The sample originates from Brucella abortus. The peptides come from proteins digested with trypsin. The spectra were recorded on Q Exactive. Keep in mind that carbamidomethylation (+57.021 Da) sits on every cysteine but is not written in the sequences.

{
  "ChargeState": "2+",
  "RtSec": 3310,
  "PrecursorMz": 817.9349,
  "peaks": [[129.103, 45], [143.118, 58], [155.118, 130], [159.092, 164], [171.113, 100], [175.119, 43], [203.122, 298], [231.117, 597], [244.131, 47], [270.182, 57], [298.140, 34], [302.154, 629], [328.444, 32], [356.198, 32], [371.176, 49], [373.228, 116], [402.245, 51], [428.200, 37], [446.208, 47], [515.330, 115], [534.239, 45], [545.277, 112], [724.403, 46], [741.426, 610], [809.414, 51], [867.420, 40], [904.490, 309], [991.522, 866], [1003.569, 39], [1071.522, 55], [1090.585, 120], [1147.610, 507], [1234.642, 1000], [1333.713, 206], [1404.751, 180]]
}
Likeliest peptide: VMAVSGVSYPEIINR (99%)
Formula: C72H119N19O22S
Precursor mass error: +3.3 ppm
Backbone bonds with an ion: 11 of 14
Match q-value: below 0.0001
Source protein: D-alanine--D-alanine ligase (ddlA, Q57CM4)
Taxon: Brucella abortus
Measured neutral mass: 1633.855 Da
Order not fixed by the main ion series: V1-M2, P10-E11, I13-N14
What each peak is: internal-AV-CO = 143.118; internal-AV = 171.113; y1 = 175.119; a2 = 203.122; b2 = 231.117; internal-VSG = 244.131; b3 = 302.154; y3 = 402.245; y4 = 515.330; b6 = 545.277; y6-NH3 = 724.403; y6 = 741.426; precursor-NH3 2+ = 809.414; y7 = 904.490; y8 = 991.522; y9 = 1090.585; y10 = 1147.610; y11 = 1234.642; y12 = 1333.713; y13 = 1404.751